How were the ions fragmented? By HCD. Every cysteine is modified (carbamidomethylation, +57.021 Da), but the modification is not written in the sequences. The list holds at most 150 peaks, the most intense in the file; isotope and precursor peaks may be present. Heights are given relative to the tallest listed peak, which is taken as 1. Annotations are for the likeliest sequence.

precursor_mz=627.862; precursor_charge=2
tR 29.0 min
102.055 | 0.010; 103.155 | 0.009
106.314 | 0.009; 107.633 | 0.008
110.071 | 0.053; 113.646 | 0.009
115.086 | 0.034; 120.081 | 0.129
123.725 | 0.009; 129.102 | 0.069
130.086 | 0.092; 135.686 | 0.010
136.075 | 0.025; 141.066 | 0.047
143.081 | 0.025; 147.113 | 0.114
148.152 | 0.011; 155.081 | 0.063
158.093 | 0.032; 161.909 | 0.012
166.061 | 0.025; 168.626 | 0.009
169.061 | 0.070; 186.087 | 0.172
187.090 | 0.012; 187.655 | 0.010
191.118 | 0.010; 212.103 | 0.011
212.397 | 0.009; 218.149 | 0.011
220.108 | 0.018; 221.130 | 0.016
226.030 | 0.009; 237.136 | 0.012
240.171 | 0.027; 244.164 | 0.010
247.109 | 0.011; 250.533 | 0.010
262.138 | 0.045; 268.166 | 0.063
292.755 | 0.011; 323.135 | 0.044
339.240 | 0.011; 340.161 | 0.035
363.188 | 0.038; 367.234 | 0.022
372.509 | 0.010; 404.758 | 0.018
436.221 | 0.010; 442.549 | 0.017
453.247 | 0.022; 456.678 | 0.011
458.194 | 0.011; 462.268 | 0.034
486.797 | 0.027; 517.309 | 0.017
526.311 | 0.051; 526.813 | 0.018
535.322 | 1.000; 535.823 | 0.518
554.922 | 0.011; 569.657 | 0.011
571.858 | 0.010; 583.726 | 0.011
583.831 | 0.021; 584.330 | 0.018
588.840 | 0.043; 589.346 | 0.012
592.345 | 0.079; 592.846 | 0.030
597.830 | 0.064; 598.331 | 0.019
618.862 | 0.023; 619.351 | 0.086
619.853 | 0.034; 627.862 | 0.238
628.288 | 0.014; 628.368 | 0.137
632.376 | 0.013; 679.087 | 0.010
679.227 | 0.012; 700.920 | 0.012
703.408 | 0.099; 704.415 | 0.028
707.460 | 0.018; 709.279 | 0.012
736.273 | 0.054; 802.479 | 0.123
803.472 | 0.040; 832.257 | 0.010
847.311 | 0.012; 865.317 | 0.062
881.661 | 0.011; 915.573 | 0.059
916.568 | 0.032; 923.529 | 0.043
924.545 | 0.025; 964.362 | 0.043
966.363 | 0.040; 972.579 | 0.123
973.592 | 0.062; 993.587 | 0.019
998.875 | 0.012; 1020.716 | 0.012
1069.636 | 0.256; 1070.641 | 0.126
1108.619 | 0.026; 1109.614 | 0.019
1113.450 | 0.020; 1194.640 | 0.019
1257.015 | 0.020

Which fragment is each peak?
535.322: y10++
535.823: y10++ isotope
1069.636: y10
627.862: precursor++
186.087: b2
628.368: precursor++ isotope
1070.641: y10 isotope
802.479: y7
972.579: y9
147.113: y1
703.408: y6
130.086: y1-NH3
619.351: precursor-NH3++
592.345: y11++
169.061: b2-NH3
129.102: y1-H2O
155.081: internal PG
268.166: internal PGL
915.573: y8
526.311: y10-H2O++
262.138: y2
323.135: b4-NH3
363.188: y3
340.161: b4
619.853: precursor-NH3++ isotope
158.093: a2
592.846: y11++ isotope
704.415: y6 isotope
486.797: y9++
1108.619: b11
618.862: precursor-H2O++
453.247: b5
367.234: internal PGLV
583.831: y11-NH3++
993.587: b10
1109.614: b11 isotope
584.330: y11-NH3++ isotope
526.813: y10-H2O++ isotope
632.376: y5
187.090: b2 isotope
212.103: internal NP
436.221: b5-NH3

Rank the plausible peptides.
#1 ANPGLVARITDK 99%

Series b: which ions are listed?
b2, b4, b5, b10 and b11.

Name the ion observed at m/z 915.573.
The annotation at m/z 915.573 is y8, which stands for the last 8 residues (LVARITDK), charge 1+.

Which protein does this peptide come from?
Lipopolysaccharide-binding protein (LBP, P18428), residues 26 to 37.